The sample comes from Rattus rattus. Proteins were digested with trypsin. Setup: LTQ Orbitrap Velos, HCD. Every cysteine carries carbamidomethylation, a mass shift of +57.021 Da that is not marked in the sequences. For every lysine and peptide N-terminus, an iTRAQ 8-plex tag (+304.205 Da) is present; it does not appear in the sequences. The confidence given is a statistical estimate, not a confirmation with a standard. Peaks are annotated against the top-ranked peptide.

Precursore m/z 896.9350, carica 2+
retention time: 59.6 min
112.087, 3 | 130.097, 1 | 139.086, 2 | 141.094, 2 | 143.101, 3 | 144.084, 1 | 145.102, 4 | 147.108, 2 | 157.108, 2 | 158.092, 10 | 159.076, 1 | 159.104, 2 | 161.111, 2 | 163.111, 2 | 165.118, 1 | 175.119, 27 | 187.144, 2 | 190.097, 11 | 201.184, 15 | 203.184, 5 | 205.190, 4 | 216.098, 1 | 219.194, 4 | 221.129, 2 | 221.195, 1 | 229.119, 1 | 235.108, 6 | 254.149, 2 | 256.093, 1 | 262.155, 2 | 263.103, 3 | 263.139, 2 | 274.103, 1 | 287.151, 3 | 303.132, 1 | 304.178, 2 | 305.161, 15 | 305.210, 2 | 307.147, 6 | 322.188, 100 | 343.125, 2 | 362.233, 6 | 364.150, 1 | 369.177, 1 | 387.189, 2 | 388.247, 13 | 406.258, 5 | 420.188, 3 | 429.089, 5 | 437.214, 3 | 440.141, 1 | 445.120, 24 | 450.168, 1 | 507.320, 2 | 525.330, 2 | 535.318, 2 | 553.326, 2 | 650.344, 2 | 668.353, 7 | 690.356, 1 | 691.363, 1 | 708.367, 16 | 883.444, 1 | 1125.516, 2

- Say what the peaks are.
  y1	175.119
y2	322.188
y3	437.214
y6	708.367
y10	1125.516
b1	406.258
b2	553.326
b3	668.353
b5	883.444
y1-H2O	157.108
y1-NH3	158.092
y2-H2O	304.178
y2-NH3	305.161
y3-NH3	420.188
y6-H2O	690.356
b2-H2O	535.318
b3-H2O	650.344
a2	525.330
internal GT	159.076
internal TN	216.098
internal ID	229.119
internal FD-CO	235.108
internal DGT-H2O	256.093
internal FD	263.103
internal DGT	274.103
internal TNS	303.132
internal FDT	364.150
internal DGTI	387.189
imm R-NH3	112.087
whole tag	305.210

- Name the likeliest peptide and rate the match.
  TFDTNSDGTIDFR - firm